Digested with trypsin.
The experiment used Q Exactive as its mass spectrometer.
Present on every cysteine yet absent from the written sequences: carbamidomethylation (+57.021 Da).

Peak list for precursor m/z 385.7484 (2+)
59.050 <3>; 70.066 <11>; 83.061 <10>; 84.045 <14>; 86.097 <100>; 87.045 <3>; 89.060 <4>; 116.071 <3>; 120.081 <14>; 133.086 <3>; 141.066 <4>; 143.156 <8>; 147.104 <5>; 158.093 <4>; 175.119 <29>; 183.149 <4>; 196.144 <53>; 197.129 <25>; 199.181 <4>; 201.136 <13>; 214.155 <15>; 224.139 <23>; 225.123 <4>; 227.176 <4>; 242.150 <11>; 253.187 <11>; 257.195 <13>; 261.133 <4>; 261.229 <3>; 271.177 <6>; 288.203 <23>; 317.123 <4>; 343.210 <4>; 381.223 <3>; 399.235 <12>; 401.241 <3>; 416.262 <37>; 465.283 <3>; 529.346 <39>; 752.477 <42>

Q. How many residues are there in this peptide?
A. Number of residues: 8.

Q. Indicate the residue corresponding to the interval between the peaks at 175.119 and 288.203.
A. It works out to 113.084, which fits leucine or isoleucine (L/I) (residue mass 113.084).

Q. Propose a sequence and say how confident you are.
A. AGLIGALR (confidence 95%)

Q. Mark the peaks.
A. imm. L/I (86.10), y1-NH3 (158.09), y1 (175.12), int. LI-CO (199.18), a3 (214.16), b3-H2O (224.14), int. LI (227.18), b3 (242.15), y2-NH3 (271.18), y2 (288.20), y4-NH3 (399.24), y4 (416.26), b6-H2O (465.28), y5 (529.35)